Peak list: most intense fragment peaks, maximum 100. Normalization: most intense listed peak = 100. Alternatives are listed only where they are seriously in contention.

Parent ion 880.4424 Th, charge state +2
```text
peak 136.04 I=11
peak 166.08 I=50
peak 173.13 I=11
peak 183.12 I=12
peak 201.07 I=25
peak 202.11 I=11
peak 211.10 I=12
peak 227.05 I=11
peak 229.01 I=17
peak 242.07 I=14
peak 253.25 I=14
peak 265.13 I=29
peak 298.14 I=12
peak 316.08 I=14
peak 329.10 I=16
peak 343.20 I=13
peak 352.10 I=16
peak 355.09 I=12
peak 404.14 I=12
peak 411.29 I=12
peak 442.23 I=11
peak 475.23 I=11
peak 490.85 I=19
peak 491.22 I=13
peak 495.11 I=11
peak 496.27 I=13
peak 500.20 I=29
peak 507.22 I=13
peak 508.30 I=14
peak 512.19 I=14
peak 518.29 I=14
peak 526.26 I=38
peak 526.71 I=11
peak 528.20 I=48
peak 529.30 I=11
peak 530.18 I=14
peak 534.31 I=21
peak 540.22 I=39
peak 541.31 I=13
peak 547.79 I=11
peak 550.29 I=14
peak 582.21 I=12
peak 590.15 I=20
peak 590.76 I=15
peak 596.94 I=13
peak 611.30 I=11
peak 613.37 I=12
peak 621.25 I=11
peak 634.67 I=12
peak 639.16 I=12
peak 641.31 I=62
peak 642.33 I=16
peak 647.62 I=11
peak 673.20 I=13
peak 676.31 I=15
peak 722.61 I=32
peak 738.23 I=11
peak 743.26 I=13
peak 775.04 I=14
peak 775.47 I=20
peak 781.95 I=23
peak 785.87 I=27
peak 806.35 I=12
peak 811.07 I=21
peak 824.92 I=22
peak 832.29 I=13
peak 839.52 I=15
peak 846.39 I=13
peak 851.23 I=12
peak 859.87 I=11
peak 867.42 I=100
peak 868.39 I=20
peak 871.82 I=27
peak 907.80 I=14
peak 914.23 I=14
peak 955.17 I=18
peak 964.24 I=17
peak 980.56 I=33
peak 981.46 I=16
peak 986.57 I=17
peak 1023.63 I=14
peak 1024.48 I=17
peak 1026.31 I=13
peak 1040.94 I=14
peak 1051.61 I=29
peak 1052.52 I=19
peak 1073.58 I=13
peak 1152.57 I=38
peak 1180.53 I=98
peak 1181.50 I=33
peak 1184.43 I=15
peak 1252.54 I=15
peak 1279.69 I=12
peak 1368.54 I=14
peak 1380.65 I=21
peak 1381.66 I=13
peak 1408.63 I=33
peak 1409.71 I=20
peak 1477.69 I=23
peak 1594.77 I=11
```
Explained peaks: y1+ +M(ox) (166.08), y2+ +V (265.13), y3+ +S (352.10), b4+ (528.20), b5+ +I (641.31), b6+ +P (738.23), b7+ +E (867.42), b8+ +I (980.56), b9+ +A (1051.61), b9++ (526.26), b10+ +E (1180.53), b11+ +V (1279.69), b12+ +E (1408.63), b14+ +SV (1594.77), b2-NH3+ (253.25), b13-H2O+ (1477.69), a2+ (242.07), a4+ (500.20), a5+ (613.37), b4+ isotope (529.30), b5+ isotope (642.33), b7+ isotope (868.39), b8+ isotope (981.46), b9+ isotope (1052.52), b10+ isotope (1181.50), b12+ isotope (1409.71)
Interpretation: LREEIPEIAEVESVM(ox)
Confidence: 0.99
Runners-up: none
PTMs: oxidation on M15 | Molecular formula: C75H126N18O28S | Protein: Nitrogen-fixing NifU-like (Tery_3402, Q10Z21) | Taxon: Trichodesmium erythraeum | Order not fixed by the main ion series: L1-E4

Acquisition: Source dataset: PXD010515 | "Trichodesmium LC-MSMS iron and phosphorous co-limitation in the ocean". Origin (species): Trichodesmium erythraeum IMS101. Conditions of this sample: strain: IMS101. The protease used was trypsin. Measured on Orbitrap Fusion. The fragment scans are low resolution (about ±0.5 m/z).